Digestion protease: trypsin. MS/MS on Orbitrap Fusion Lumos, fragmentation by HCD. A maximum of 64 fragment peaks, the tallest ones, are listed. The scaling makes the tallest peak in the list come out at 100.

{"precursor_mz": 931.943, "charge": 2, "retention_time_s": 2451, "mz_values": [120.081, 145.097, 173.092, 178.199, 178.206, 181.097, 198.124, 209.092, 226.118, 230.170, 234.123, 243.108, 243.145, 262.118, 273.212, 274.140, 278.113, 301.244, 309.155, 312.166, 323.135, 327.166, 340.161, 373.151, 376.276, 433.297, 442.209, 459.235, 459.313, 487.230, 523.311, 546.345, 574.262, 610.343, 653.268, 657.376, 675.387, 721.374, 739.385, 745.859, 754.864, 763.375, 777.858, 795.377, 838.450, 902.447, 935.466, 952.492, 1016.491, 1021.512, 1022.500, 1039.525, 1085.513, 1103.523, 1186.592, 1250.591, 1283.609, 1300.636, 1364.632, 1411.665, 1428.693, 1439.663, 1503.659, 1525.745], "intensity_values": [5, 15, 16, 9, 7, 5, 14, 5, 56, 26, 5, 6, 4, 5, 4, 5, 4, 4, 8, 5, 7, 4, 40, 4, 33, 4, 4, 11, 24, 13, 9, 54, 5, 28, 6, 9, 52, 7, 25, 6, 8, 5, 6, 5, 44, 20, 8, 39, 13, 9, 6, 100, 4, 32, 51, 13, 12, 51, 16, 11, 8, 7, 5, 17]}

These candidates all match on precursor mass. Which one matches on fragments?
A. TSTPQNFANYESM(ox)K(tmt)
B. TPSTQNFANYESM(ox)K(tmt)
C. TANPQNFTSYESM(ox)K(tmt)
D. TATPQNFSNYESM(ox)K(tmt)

Chosen: D (TATPQNFSNYESM(ox)K(tmt)).

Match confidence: 99%
Assigned peaks:
ion	m/z
y7-CH4SO	1039.53
y3-CH4SO	546.35
y4-CH4SO	675.39
y9-CH4SO	1300.64
y8-CH4SO	1186.59
y5-CH4SO	838.45
internal-PQN	340.16
y6-CH4SO	952.49
y1	376.28
y7	1103.52
y3	610.34
tag ion	230.17
y4	739.39
y2-CH4SO	459.31
y5	902.45
y11-CH4SO	1525.75
y9	1364.63
b2	173.09
a2	145.10
y8	1250.59
y6	1016.49
internal-PQNF	487.23
y2	523.31
y10-CH4SO	1428.69
internal-TPQ-H2O	309.16
y4-H2O	721.37
F immonium	120.08
b3	274.14
internal-PQNFS	574.26
y11-CH4SO²⁺	763.38
y11²⁺	795.38
internal-TPQ	327.17
y7-H2O	1085.51